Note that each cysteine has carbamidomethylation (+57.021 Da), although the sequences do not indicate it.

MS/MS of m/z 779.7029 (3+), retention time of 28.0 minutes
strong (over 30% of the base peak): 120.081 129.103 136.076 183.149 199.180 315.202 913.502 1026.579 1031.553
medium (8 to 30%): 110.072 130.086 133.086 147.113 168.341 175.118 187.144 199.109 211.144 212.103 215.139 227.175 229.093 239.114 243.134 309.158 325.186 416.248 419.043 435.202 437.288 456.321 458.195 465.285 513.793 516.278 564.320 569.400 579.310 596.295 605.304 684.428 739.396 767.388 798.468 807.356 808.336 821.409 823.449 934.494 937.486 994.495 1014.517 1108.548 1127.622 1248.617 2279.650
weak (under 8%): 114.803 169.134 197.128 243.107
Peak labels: 147.11 = y(1) | 315.20 = y(3) | 416.25 = y(4) | 579.31 = y(5) | 821.41 = y(7) | 934.49 = y(8) | 1031.55 = y(9) | 516.28 = y(9)(2+) | 243.13 = b(2) | 129.10 = y(1)-H2O | 130.09 = y(1)-NH3 | 1014.52 = y(9)-NH3 | 215.14 = a(2) | 325.19 = internal PIN | 120.08 = immonium F | 136.08 = immonium Y
Peptide matches:
* LENNPPNGCFYPINQYTPAK	90%
Modifications: only the fixed ones; Error: -1.2 ppm; Bonds covered: 8 of 19; From protein: Uncharacterized protein (H312_02260, A0A059EZ75); Species: Anncaliia algerae; Neutral mass: 2336.087 Da; Cleavage: one end was not made by the enzyme; Residues whose order the peaks leave open: L1-E2, N3-Y11, N14-Q15, P18-A19

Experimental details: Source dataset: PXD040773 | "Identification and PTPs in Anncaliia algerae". This sample is of Anncaliia algerae origin. The study sought new polar tube proteins of the microsporidian Anncaliia algerae. Polar tubes were purified from germinated spores, and their proteins were extracted in three ways (total extract, SDS extract, and sequential SDS then DTT extract) and identified by LC-MS/MS. Experimental condition: material: purified polar tubes from germinated spores; extract: total extract: 2.5% SDS with 100 mM DTT. Enzyme: trypsin. Spectra were recorded on Q Exactive HF using HCD fragmentation.